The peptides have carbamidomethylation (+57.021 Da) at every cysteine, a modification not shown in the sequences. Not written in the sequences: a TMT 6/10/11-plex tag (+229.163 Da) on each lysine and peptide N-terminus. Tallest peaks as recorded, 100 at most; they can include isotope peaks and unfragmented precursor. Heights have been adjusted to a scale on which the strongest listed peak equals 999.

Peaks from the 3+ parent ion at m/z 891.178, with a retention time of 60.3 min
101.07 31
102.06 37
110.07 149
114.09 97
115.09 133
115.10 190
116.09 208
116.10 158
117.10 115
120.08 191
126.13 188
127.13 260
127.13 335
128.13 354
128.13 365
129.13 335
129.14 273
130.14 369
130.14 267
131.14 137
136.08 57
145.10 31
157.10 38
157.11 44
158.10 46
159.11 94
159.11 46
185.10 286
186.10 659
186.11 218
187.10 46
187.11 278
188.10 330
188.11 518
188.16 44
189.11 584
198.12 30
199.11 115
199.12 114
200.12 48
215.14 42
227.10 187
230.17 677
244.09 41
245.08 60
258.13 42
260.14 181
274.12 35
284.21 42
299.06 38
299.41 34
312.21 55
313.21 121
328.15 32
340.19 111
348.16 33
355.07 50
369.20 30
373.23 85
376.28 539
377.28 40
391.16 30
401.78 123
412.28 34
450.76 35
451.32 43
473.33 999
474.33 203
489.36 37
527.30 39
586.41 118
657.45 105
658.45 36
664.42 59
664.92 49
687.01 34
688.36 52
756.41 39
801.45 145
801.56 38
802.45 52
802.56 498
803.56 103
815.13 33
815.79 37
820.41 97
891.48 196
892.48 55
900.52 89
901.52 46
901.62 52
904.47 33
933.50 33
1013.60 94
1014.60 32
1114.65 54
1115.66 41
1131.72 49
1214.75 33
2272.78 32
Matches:
#1 LGCQIVLTPELEGVEFALPK | 0.90
Elemental formula: C117[13C]8H205N25[15N]2O34S
Matched intensity: 47%
Cleavages seen: 9 of 19
Neutral mass: 2670.512 Da
Residues the ladder does not order: L1-Q4, P9-F16
Fragment ions: 376.28 y1, 473.33 y2, 586.41 y3, 657.45 y4, 688.36 b4, 801.45 b5, 900.52 b6, 1013.60 b7, 1114.65 b8, 328.15 internal TPE, 340.19 internal PEL, 348.16 internal EFA, 101.07 imm. Q, 102.06 imm. E, 120.08 imm. F, 230.17 whole tag, 126.13 reporter, 127.13 reporter, 127.13 reporter, 128.13 reporter, 128.13 reporter, 129.13 reporter, 129.14 reporter, 130.14 reporter, 130.14 reporter, 131.14 reporter, 377.28 y1 iso1, 474.33 y2 iso1, 658.45 y4 iso1, 802.45 b5 iso1, 901.52 b6 iso1, 1014.60 b7 iso1, 1115.66 b8 iso1

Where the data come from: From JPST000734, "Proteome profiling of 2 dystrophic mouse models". Material from Mus musculus was analysed. Experimental condition: strain: C57BL/6 background; material: tibialis anterior muscle; health: mixed: healthy and Duchenne muscular dystrophy models; time: 16 weeks of age; multiplexed genotypes: wild type, mdx, mdx52 (3 mice each); fraction: IEF fraction 39. Proteins were subjected to digestion with trypsin. Precursors were fragmented using HCD; instrument: Q Exactive.